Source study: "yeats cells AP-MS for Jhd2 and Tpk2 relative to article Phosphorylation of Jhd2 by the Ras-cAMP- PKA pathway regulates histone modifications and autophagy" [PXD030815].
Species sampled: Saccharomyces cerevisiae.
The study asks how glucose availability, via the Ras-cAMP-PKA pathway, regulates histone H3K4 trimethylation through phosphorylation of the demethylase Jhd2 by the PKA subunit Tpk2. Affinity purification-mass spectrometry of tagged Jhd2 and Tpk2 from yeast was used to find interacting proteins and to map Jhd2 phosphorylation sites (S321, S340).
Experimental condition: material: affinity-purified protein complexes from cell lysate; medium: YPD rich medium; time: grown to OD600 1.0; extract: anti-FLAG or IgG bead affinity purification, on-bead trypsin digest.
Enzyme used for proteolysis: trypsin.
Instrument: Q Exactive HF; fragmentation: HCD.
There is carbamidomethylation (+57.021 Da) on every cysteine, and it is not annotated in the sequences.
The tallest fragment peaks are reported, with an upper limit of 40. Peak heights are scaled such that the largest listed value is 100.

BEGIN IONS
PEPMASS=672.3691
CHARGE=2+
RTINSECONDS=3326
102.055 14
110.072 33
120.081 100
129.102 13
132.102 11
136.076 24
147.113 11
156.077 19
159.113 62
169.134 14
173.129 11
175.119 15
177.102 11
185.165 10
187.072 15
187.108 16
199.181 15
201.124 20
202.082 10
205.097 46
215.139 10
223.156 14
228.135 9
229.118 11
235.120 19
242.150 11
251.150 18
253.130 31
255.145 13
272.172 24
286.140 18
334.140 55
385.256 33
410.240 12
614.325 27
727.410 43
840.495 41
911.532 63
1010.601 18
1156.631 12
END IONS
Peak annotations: 175.119: y1; 272.172: y2; 385.256: y3; 614.325: y5; 727.410: y6; 840.495: y7; 911.532: y8; 1010.601: y9; 205.097: b2; 334.140: b3; 255.145: y2-NH3; 177.102: a2; 187.072: int GE; 201.124: int EV-CO; 228.135: int LN; 229.118: int EV; 286.140: int GEV; 102.055: Imm-E; 120.081: Imm-F
Peptide candidates:
- FGEVALLNDLPR (confidence 0.99)
Formula: C61H98N16O18
Calculated mass: 1342.7245 Da
Precursor mass error: -0.6 ppm
Bond coverage: 9 of 11
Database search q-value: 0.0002
Stretches of unproven order: F1-G2, N8-D9